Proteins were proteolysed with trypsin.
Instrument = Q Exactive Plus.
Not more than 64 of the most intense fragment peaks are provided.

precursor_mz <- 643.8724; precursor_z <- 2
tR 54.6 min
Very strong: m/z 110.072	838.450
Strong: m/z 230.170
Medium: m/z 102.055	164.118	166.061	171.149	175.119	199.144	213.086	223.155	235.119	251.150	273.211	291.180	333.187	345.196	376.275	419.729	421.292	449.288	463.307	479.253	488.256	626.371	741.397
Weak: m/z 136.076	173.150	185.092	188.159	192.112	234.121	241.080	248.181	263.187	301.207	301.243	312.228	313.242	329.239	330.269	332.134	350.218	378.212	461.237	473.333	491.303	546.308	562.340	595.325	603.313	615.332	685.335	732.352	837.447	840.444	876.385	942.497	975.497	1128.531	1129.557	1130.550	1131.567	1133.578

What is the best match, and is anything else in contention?
VVLHPDYSK[TMT6plex]
Posterior probability: 0.90
Alternative assignments: none

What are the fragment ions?
110.072 imm. H, 838.450 y5, 230.170 intact tag, 376.275 y1, 199.144 b2, 626.371 y3, 223.155 int LH-CO, 251.150 int LH, 421.292 a4, 171.149 a2, 479.253 y6-H2O++, 741.397 y4, 463.307 y2, 449.288 b4, 488.256 y6++, 213.086 int PD, 419.729 y5++, 235.119 int HP, 136.076 imm. Y, 350.218 int VLH, 185.092 int PD-CO, 312.228 b3

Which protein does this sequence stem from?
Haptoglobin (HP, P19006), residues 159 to 167 (shared; other genes: 2).

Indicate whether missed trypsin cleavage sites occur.
No.

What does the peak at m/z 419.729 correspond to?
m/z 419.729 corresponds to y5++, i.e. the last 5 residues (PDYSK), charge 2+.

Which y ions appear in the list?
y1, y2, y3, y4, y5 and y6.